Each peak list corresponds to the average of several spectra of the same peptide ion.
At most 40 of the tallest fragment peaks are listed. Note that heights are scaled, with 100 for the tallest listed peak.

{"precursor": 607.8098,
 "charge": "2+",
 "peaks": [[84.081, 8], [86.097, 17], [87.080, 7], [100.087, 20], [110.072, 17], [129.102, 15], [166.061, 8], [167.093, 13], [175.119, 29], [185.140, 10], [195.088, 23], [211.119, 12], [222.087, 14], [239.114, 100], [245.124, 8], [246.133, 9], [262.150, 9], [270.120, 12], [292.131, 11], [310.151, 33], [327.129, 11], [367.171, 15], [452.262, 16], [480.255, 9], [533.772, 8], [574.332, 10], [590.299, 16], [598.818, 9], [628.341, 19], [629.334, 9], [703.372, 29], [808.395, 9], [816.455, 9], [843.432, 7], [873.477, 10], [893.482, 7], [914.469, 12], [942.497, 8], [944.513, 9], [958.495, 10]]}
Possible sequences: {"THAGIEQAI(+31.99)SR": "99%"}
Calculated monoisotopic mass: 1213.6051 Da
Bond coverage: 7 of 10
From protein: Isocitrate lyase (aceA, P0A9G6)
Position in protein: 265-275
Taxon: Escherichia coli
Order not fixed by the main ion series: T1-H2, E6-A8
Ion assignments: 86.097 imm(L/I) | 110.072 imm(H) | 175.119 y1 | 211.119 a2 | 239.114 b2 | 245.124 y2-NH3 | 262.150 y2 | 310.151 b3 | 367.171 b4 | 452.262 a5 | 480.255 b5 | 808.395 b8 | 958.495 y9-H2O

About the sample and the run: The sample originates from Escherichia coli. The data were collected using HCD fragmentation.